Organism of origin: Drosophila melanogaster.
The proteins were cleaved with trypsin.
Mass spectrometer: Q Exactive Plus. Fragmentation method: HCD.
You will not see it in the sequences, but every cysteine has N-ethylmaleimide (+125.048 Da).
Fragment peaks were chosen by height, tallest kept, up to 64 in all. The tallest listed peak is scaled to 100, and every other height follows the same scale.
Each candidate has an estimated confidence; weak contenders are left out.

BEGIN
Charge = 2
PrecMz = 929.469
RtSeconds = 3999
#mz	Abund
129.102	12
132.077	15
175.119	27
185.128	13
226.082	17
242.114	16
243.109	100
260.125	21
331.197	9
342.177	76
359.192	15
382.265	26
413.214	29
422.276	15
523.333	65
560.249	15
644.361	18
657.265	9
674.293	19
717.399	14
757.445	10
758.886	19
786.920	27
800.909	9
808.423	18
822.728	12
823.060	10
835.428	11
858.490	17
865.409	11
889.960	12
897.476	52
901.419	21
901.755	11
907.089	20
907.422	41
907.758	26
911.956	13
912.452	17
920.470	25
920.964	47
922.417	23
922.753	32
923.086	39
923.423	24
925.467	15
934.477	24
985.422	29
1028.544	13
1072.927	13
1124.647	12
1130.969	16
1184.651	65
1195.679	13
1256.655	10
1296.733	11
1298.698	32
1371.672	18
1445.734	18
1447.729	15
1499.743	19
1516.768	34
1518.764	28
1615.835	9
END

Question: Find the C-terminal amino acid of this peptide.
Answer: Lysine [K].

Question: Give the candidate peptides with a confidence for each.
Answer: TSAVQDDIAEYKDFKK (0.99)

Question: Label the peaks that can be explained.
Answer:
y1-H2O+ 129.102
b3-H2O+ 242.114
b3+ 260.125
a4+ 331.197
b4+ 359.192
y3+ 422.276
y14++ 835.428
b9+ 901.419
precursor-H2O++ 920.470
precursor-NH3++ 920.964
y8+ 1028.544
y10+ 1256.655
y11+ 1371.672
y12+ 1499.743